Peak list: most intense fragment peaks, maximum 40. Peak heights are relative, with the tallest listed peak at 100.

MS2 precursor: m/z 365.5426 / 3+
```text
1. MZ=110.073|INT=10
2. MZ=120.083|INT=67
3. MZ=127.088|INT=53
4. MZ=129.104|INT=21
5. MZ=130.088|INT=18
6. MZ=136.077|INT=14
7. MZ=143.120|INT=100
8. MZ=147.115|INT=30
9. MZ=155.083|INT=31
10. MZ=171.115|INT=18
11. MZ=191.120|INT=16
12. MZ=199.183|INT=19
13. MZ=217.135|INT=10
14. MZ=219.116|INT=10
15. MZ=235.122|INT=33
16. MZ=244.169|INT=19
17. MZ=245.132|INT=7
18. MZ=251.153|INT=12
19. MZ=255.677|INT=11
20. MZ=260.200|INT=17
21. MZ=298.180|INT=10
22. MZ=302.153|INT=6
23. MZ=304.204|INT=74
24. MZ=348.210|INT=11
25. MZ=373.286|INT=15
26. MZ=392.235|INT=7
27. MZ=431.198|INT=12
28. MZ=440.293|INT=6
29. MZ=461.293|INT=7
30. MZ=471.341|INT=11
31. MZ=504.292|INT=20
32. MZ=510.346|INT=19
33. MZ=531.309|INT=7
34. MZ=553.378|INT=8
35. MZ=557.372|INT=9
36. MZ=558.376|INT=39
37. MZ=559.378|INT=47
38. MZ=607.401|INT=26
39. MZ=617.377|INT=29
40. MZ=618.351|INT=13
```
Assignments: 110.073 [immonium H], 120.083 [immonium F], 127.088 [a2], 129.104 [y1-H2O], 130.088 [y1-NH3], 147.115 [y1], 155.083 [b2], 191.120 [int. FA-CO], 217.135 [int. PF-CO], 219.116 [int. FA], 235.122 [int. PH], 245.132 [int. PF], 251.153 [int. HL], 255.677 [y4²⁺], 260.200 [y2], 302.153 [b3], 304.204 [y5²⁺], 348.210 [int. PHL], 373.286 [y3], 431.198 [int. PFAD], 461.293 [int. PHLL], 510.346 [y4], 607.401 [y5]
Hits:
- GPFADPHLLK: 0.99
PTMs: none
Formula: C52H79N13O13
Calculated mass: 1093.5920 Da
Precursor mass error: +12.7 ppm
Species: Leuconostoc gelidum
Observed mass: 1093.606 Da
Order not shown by the fragments: G1-P2, A4-D5

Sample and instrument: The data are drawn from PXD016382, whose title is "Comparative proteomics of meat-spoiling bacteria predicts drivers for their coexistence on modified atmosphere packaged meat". Peptides were produced with trypsin as the protease. Instrument = Q Exactive HF-X; fragmentation = HCD.